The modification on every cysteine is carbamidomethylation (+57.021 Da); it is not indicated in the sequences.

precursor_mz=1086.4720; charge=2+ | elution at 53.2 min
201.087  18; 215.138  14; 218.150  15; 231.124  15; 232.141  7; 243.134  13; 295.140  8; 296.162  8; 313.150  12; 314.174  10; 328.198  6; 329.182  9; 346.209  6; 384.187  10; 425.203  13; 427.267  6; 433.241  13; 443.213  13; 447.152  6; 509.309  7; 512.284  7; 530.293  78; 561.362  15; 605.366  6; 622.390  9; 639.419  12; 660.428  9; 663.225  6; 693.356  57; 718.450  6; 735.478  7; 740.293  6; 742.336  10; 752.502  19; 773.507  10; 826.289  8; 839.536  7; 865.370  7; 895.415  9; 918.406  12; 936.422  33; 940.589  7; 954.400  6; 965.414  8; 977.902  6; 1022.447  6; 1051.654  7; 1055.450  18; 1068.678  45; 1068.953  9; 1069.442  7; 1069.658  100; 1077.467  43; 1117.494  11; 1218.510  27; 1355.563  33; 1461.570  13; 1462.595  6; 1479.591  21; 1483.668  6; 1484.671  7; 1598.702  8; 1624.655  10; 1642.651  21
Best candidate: ELAEMDKHYCSDYPSQAK
Confidence: 99%
Mods: only the fixed ones | Molecular formula: C92H138N24O33S2 | Matched intensity: 63% | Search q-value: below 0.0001 | From protein: ShKT domain-containing protein (NEMVEDRAFT_v1g241092, A7RW24) | Position in protein: 43-60 | Order not fixed by the main ion series: E1-L2, S11-D12, A17-K18
Assignments:
m/z 218.150: y2
m/z 346.209: y3
m/z 433.241: y4
m/z 530.293: y5
m/z 693.356: y6
m/z 895.415: y8
m/z 1055.450: y9
m/z 1218.510: y10
m/z 1355.563: y11
m/z 1483.668: y12
m/z 742.336: y12 2+
m/z 1598.702: y13
m/z 865.370: y14 2+
m/z 965.414: y16 2+
m/z 243.134: b2
m/z 314.174: b3
m/z 443.213: b4
m/z 1117.494: b9
m/z 1479.591: b12
m/z 740.293: b12 2+
m/z 1642.651: b13
m/z 977.902: b16 2+
m/z 328.198: y3-H2O
m/z 329.182: y3-NH3
m/z 512.284: y5-H2O
m/z 296.162: b3-H2O
m/z 425.203: b4-H2O
m/z 936.422: b8-H2O
m/z 1461.570: b12-H2O
m/z 1624.655: b13-H2O
m/z 215.138: a2
m/z 1077.467: parent-H2O 2+
m/z 201.087: internal-AE
m/z 295.140: internal-PSQ-H2O
m/z 313.150: internal-PSQ
m/z 384.187: internal-PSQA
m/z 447.152: internal-AEMD
m/z 1484.671: y12 isotope

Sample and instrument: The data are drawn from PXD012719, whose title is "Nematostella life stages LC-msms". Organism: Nematostella vectensis. The digest was prepared with trypsin. Peptides were fragmented with HCD and the spectra were recorded on Q Exactive.